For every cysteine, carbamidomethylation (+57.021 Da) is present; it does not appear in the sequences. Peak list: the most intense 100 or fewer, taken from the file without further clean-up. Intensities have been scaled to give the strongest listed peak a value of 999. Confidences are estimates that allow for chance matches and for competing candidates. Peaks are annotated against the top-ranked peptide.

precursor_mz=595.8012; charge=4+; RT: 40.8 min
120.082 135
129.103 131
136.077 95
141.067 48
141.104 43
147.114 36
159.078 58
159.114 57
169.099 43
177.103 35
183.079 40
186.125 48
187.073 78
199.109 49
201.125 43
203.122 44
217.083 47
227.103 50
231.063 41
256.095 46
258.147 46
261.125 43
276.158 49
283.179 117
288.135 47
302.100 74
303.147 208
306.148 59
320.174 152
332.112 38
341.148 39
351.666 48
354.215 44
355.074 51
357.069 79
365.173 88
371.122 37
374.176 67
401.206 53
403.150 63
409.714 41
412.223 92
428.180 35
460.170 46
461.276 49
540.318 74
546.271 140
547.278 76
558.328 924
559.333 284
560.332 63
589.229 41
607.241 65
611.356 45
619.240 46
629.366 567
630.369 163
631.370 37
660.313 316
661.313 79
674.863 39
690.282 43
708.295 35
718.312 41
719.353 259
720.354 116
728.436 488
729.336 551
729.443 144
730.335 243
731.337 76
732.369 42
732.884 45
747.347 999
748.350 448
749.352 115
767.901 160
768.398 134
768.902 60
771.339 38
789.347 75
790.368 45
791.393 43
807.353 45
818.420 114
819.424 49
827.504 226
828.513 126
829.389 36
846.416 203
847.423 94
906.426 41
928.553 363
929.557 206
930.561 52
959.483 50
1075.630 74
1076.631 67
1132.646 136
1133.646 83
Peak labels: 147.114 y1 +K | 276.158 y2 +E | 461.276 y4 +GK | 558.328 y5 +P | 629.366 y6 +A | 728.436 y7 +V | 827.504 y8 +V | 928.553 y9 +T | 1075.630 y10 +F | 1132.646 y11 +G | 674.863 y13++ +DT | 767.901 y15++ +AN[Deamidated] | 320.174 b2 +YR | 546.271 b4 +PE | 660.313 b5 +N | 747.347 b6 +S | 374.176 b6++ | 846.416 b7 +V | 129.103 y1-H2O | 258.147 y2-H2O | 540.318 y5-H2O | 611.356 y6-H2O | 303.147 b2-NH3 | 729.336 b6-H2O | 365.173 b6-H2O++ | 829.389 b7-NH3 | 718.312 b13-NH3++ | 719.353 a6 | 818.420 a7 | 141.067 internal-TG-H2O | 141.104 internal-AP-CO | 159.078 internal-TG | 169.099 internal-AP | 186.125 internal-GK | 187.073 internal-AN[Deamidated] | 199.109 internal-PE-CO | 201.125 internal-TV | 217.083 internal-DT | 227.103 internal-PE | 231.063 internal-N[Deamidated]D | 283.179 internal-PGK | 288.135 internal-TGF-H2O | 302.100 internal-AN[Deamidated]D | 306.148 internal-TGF | 332.112 internal-N[Deamidated]DT | 341.148 internal-PEN | 354.215 internal-APGK | 403.150 internal-AN[Deamidated]DT | 412.223 internal-PGKE | 428.180 internal-PENS | 120.082 immonium F | 136.077 immonium Y | 547.278 b4 isotope | 559.333 y5 isotope | 560.332 y5 2nd isotope | 630.369 y6 isotope | 631.370 y6 2nd isotope | 661.313 b5 isotope | 720.354 a6 isotope | 729.443 y7 isotope | 730.335 b6-H2O isotope | 731.337 b6-H2O 2nd isotope | 748.350 b6 isotope | 749.352 b6 2nd isotope | 768.398 y15++ isotope | 768.902 y15++ 2nd isotope | 819.424 a7 isotope | 828.513 y8 isotope | 847.423 b7 isotope | 929.557 y9 isotope | 930.561 y9 2nd isotope | 1076.631 y10 isotope | 1133.646 y11 isotope
Putative peptide: YRPENSVAN[Deamidated]DTGFTVVAPGKEK (very strong)
Mods: deamidation on N9; Chemical formula: C104H162N28O36; Explained intensity: 89%; Bond coverage: 16 of 21; From protein: Cathepsin L2 (CTSV, O60911); Order not shown by the fragments: Y1-R2, P3-E4, A8-N9, D10-T11, G19-K20

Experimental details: Biological source: Homo sapiens. Proteolysis was carried out with trypsin. How were the ions fragmented? By HCD.